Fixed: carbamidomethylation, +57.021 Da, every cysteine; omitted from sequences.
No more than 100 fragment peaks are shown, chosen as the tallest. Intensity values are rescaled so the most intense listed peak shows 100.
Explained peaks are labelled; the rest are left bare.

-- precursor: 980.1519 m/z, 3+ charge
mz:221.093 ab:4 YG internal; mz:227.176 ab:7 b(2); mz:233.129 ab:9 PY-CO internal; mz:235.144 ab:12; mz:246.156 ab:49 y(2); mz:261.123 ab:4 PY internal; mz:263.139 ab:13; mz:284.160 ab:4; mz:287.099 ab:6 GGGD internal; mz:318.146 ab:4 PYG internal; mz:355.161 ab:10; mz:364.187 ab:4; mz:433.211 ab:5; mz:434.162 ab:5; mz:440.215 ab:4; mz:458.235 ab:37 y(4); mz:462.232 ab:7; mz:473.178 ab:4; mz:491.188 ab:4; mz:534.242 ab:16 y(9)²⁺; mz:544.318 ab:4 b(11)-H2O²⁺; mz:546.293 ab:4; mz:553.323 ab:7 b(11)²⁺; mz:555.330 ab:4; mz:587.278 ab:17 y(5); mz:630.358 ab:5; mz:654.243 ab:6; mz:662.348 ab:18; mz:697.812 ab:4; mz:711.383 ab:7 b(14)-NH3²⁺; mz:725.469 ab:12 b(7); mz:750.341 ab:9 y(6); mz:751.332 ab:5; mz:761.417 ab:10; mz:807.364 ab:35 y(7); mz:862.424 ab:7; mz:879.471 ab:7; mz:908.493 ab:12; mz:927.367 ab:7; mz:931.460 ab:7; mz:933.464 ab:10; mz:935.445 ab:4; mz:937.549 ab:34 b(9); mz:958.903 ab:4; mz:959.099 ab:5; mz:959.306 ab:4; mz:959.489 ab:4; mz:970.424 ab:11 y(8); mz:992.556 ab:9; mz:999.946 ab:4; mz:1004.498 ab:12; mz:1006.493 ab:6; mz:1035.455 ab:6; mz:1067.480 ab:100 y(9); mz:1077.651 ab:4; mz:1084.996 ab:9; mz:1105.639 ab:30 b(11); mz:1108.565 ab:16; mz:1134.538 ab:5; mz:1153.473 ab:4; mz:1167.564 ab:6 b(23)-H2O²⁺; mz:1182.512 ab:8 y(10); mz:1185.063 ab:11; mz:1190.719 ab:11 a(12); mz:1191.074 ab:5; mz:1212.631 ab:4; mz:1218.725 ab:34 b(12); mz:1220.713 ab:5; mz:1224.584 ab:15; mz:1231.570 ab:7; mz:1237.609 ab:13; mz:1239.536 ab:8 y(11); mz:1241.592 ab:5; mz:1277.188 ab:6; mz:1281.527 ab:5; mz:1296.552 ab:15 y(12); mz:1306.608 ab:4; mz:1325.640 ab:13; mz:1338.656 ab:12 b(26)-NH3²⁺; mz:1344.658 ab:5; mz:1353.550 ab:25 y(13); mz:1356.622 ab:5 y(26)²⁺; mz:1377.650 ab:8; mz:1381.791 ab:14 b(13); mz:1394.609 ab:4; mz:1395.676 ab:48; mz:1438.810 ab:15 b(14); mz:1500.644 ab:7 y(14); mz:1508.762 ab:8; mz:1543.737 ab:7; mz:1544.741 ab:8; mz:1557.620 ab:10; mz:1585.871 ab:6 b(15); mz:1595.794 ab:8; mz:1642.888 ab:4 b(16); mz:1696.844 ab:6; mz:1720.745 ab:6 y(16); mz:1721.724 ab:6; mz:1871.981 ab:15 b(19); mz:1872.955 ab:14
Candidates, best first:
#1 LLTGALRPDPAIYGFGGGDPYGYEPDAR: 99%
Calculated mass: 2937.4297 Da; Mass error: +1.4 ppm; Intensity explained: 55%; Bonds covered: 18 of 27; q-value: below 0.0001; Organism: Frankia alni; Measured neutral mass: 2937.434 Da; Order not shown by the fragments: T3-R7, P8-D9, P10-A11, P25-D26, A27-R28
Likely co-fragmented peptide: GVGGDDGPGTNPEQLFATGYAACFHSALK (3+), giving y(7) = 862.424; y(8) = 933.464; y(9) = 1004.498; b(13) = 1153.473; y(11) = 1224.584; y(12) = 1325.640; y(14) = 1543.737

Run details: Source organism: Frankia alni ACN14a. The sample: strain: ACN14a. Proteolysis: trypsin. The measurements were made on Q Exactive.